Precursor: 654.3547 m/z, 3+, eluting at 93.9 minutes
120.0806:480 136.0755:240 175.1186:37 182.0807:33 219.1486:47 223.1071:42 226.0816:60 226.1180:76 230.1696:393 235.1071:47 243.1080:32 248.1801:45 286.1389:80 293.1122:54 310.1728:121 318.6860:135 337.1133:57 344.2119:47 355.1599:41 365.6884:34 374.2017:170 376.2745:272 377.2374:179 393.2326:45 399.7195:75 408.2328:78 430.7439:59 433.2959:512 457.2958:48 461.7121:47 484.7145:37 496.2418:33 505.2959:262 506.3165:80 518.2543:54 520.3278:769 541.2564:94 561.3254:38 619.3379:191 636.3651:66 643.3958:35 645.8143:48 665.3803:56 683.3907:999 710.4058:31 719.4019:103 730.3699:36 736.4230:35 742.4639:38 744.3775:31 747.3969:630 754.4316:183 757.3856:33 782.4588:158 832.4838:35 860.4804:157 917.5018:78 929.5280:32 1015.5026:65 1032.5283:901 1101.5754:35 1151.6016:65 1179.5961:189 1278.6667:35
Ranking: {"(tmt)-FQNQLGDFVYSGK(tmt)": "confident, 99%"}
Theoretical neutral mass: 1960.0460 Da; Precursor mass error: -1.9 ppm; Backbone bonds with an ion: 12 of 12; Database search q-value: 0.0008; Taxon: Drosophila melanogaster
Peak labels:
imm. F	120.0806
imm. Y	136.0755
intact tag	230.1696
internal QN	243.1080
internal LGD	286.1389
y1	376.2745
b1	377.2374
y2	433.2959
b2	505.2959
y3	520.3278
b3	619.3379
y4-H2O	665.3803
y4	683.3907
a4	719.4019
b4-NH3	730.3699
b4	747.3969
y5	782.4588
a5	832.4838
b5	860.4804
b6	917.5018
y6	929.5280
b7-NH3	1015.5026
b7	1032.5283
y8	1101.5754
a8	1151.6016
b8	1179.5961
b9	1278.6667

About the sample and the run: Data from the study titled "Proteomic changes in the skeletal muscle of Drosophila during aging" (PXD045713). The material is from Drosophila melanogaster. Protease for the digest: trypsin. Instrument used: Orbitrap Fusion. Fragmentation used: HCD.